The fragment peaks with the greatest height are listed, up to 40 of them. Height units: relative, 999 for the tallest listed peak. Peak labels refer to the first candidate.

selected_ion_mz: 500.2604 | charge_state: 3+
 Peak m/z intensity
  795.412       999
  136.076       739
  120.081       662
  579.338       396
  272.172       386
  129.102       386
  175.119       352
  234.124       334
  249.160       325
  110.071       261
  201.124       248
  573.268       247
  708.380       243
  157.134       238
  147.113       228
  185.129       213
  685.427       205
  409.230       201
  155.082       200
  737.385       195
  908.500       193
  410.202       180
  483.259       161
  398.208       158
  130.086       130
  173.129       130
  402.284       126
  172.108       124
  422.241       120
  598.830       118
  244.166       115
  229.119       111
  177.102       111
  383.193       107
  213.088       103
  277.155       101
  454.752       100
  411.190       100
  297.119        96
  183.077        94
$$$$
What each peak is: 110.071 [immonium H]; 136.076 [immonium Y]; 172.108 [a2]; 173.129 [int. IS-CO]; 175.119 [y1]; 183.077 [b2-NH3]; 201.124 [int. IS]; 229.119 [int. DL]; 249.160 [int. LY-CO]; 272.172 [y2]; 277.155 [int. LY]; 297.119 [b3-H2O]; 398.208 [y7^2+]; 409.230 [y3]; 410.202 [b4-H2O]; 411.190 [b4-NH3]; 454.752 [y8^2+]; 573.268 [b5-H2O]; 579.338 [y5]; 708.380 [y6]; 795.412 [y7]; 908.500 [y8]
Interpretation: QADLYISEGLHPR
Confidence in the match: 99%
PTMs: none
Cleavages seen: 7 of 12
Observed mass: 1497.759 Da

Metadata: This sample is of Homo sapiens origin. Sample conditions: material: integrin adhesion complexes from keratinocytes; time: 72 h culture; extract: DTBP-crosslinked integrin adhesion complex isolation, in-gel trypsin digestion. The protease here was trypsin. Which instrument? Q Exactive HF.